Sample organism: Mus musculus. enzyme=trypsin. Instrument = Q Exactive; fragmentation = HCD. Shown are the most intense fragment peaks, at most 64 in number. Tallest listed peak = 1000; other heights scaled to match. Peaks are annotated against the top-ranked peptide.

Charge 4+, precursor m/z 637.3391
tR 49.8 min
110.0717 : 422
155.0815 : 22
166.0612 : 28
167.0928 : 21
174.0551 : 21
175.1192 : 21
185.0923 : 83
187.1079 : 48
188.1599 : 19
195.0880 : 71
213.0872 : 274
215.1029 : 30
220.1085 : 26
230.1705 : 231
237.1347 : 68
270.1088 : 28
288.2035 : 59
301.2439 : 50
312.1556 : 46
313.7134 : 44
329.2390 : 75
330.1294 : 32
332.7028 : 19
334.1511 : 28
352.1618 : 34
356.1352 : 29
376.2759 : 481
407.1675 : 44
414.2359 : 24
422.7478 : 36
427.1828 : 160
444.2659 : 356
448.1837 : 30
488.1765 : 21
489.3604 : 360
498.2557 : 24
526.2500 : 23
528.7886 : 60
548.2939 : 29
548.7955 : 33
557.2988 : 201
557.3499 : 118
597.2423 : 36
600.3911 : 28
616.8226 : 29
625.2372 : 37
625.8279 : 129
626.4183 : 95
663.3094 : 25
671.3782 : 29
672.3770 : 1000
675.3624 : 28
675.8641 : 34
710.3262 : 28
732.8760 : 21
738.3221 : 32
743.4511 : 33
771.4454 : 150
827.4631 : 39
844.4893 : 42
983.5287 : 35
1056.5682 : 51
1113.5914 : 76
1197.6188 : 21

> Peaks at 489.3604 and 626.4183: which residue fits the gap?
Delta = 137.0579; match: histidine (H) (residue mass 137.0589).

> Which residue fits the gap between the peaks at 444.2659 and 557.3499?
Gap of 113.0840 observed, consistent with residue mass 113.0841 for leucine or isoleucine (L/I).

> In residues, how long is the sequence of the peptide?
Residues: 18.

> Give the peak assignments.
y1 376.2759
y2 489.3604
y3 626.4183
y3 2+ 313.7134
y4 844.4893
y4 2+ 422.7478
y6 1056.5682
y6 2+ 528.7886
y7 1113.5914
y7 2+ 557.2988
y8 2+ 625.8279
y9 2+ 675.3624
y10 2+ 732.8760
y15 4+ 498.2557
b1 329.2390
b2 444.2659
b3 557.3499
b4 672.3770
b5 771.4454
b7 983.5287
b9 1197.6188
y4-NH3 827.4631
y4-NH3 2+ 414.2359
y7-H2O 2+ 548.2939
y8-H2O 2+ 616.8226
a1 301.2439
a5 743.4511
internal GP 155.0815
internal HG-CO 167.0928
internal PD-CO 185.0923
internal DV-CO 187.1079
internal HG 195.0880
internal PD 213.0872
internal DV 215.1029
internal VH 237.1347
internal GPD 270.1088
internal DVP 312.1556
internal DVD 330.1294
internal DVH 352.1618
internal W[Dioxidation]H 356.1352
internal HGPD 407.1675
internal DVPD 427.1828
internal GPDW[Dioxidation] 488.1765
internal PDVDV 526.2500
internal PDVDVH 663.3094
imm H 110.0717
tag ion 230.1705
y7-H2O 2+ isotope 548.7955
y9 2+ isotope 675.8641

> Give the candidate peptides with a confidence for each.
[TMT6plex]-VDIDVPDVDVHGPDW[Dioxidation]HLK[TMT6plex] (confidence 0.90)